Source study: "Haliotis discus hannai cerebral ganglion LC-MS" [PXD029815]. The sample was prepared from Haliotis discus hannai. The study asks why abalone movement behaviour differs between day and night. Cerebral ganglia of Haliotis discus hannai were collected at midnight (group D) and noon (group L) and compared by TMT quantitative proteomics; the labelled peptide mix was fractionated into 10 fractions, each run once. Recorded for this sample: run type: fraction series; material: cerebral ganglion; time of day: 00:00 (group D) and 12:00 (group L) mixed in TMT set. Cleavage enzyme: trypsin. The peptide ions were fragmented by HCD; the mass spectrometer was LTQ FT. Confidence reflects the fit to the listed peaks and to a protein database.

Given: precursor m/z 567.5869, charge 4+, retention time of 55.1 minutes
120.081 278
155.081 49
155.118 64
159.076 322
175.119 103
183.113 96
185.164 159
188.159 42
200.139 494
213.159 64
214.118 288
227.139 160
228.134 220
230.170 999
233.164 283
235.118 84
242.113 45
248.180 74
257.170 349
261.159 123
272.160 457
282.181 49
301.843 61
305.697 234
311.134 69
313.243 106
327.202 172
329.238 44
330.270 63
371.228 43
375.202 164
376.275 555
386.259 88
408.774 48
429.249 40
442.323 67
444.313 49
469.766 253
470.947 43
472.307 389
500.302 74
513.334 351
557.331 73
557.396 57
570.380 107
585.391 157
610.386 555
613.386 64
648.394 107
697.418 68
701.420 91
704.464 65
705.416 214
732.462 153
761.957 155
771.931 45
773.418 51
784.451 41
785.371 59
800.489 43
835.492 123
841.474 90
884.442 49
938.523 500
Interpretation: SALVNIFINK(tmt)PGSSPHK(tmt)
P(correct): 99%
PTMs: a TMT 6/10/11-plex tag on K10 and a TMT 6/10/11-plex tag on K17
Elemental formula: C98[13C]8H173N25[15N]2O27
Precursor mass error: -0.8 ppm
Protein: Hemocyanin type 1 (A0A7R6RYX0)
Protein positions: 757-773
Precursor neutral mass: 2266.318 Da
Stretches of unproven order: S1-A2, N5-I6
Matched peaks:
| m/z | ion |
|---|---|
| 376.275 | y1 |
| 513.334 | y2 |
| 257.170 | y2²⁺ |
| 610.386 | y3 |
| 305.697 | y3²⁺ |
| 697.418 | y4 |
| 784.451 | y5 |
| 841.474 | y6 |
| 938.523 | y7 |
| 469.766 | y7²⁺ |
| 648.394 | y8²⁺ |
| 705.416 | y9²⁺ |
| 761.957 | y10²⁺ |
| 835.492 | y11²⁺ |
| 557.331 | y11³⁺ |
| 159.076 | b2 |
| 272.160 | b3 |
| 371.228 | b4 |
| 155.081 | int PG |
| 185.164 | int LV-CO |
| 200.139 | int NI-CO |
| 213.159 | int LV |
| 214.118 | int VN |
| 228.134 | int NI |
| 233.164 | int IF-CO |
| 235.118 | int PH |
| 242.113 | int PGS |
| 261.159 | int IF |
| 327.202 | int LVN |
| 375.202 | int NIF |
| 444.313 | int NK(tmt)-CO |
| 472.307 | int NK(tmt) |
| 585.391 | int INK(tmt) |
| 732.462 | int FINK(tmt) |
| 120.081 | imm(F) |
| 230.170 | tag ion |